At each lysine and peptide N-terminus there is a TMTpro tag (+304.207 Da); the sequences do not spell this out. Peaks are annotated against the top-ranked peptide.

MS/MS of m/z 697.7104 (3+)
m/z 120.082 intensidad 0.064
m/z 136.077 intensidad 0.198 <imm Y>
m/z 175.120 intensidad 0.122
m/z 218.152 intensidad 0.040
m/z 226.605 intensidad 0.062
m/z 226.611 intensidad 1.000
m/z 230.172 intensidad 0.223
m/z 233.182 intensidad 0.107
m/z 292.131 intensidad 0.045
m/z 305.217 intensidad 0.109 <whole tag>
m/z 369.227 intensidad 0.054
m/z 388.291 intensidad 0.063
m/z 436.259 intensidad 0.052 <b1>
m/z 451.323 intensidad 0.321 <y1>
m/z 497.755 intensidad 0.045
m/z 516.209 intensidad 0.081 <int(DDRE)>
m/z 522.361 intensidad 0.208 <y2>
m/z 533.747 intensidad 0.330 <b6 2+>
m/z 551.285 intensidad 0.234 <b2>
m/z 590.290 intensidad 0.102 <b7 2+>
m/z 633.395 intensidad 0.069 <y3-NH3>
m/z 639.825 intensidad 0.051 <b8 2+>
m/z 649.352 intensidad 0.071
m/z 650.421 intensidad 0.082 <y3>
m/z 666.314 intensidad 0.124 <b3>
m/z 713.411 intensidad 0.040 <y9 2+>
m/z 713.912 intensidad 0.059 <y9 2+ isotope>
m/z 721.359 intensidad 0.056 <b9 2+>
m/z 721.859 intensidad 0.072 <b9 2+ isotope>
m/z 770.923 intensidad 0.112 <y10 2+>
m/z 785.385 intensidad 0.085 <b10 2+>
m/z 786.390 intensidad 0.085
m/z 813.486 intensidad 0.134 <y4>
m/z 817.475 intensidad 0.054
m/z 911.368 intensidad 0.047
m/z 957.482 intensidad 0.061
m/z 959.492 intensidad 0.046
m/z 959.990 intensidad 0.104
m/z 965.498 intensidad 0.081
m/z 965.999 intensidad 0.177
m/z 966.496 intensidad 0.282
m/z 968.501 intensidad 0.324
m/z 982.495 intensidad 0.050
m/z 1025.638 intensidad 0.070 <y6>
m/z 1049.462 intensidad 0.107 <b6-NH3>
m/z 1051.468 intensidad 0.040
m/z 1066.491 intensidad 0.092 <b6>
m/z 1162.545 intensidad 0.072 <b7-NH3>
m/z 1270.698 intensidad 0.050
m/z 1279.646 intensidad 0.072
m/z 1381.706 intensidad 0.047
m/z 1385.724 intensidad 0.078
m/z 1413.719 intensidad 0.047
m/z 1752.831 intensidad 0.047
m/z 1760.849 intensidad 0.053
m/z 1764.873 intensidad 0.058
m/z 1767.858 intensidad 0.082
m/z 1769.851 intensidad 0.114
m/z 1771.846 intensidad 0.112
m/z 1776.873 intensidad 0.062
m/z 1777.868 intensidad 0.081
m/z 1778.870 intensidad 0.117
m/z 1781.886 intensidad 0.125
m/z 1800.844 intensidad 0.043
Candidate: MDDREDLVYQAK
How sure: confident
Error: +6.2 ppm; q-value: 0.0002; Source protein: 14-3-3 protein epsilon (Ywhae, P62259); Protein positions: 1-12; Organism: Mus musculus

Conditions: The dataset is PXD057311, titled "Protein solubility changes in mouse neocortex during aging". Origin (species): Mus musculus. Sample details: run type: fraction series; material: neocortex; fraction: basic pH fraction 54. Enzymatic digestion was performed using trypsin. Instrument: Orbitrap Exploris 480; fragmentation: HCD.